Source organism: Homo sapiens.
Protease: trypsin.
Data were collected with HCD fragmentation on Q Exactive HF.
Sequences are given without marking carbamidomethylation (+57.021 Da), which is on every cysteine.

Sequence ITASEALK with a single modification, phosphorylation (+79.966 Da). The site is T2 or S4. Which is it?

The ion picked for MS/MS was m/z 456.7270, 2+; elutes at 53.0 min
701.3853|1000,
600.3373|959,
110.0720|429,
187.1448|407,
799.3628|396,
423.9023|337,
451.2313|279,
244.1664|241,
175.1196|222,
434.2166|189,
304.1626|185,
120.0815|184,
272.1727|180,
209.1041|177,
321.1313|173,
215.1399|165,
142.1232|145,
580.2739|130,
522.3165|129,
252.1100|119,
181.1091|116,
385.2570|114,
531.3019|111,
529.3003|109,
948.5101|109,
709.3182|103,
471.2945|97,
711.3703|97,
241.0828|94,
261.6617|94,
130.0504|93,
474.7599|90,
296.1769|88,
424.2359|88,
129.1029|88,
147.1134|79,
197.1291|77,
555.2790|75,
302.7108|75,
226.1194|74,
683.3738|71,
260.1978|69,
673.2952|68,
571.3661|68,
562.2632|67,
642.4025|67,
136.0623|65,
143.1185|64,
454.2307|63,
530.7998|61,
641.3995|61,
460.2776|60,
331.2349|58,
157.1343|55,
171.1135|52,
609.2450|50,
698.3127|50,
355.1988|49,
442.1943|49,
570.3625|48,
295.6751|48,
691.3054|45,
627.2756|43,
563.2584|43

Looking at b2 at 215.1399, y5 at 627.2756 and y6 at 698.3127, the match is with S4, not with T2. The peptide is ITAS(+79.97)EALK; the site is S4.

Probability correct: 99%
Assignments: 701.3853 -> y7-H3PO4 | 600.3373 -> y6-H3PO4 | 187.1448 -> a2 | 799.3628 -> y7 | 215.1399 -> b2 | 529.3003 -> y5-H3PO4 | 129.1029 -> y1-H2O | 147.1134 -> y1 | 197.1291 -> b2-H2O | 555.2790 -> b6-H3PO4 | 260.1978 -> y2 | 460.2776 -> y4 | 331.2349 -> y3 | 698.3127 -> y6 | 355.1988 -> b4-H3PO4 | 627.2756 -> y5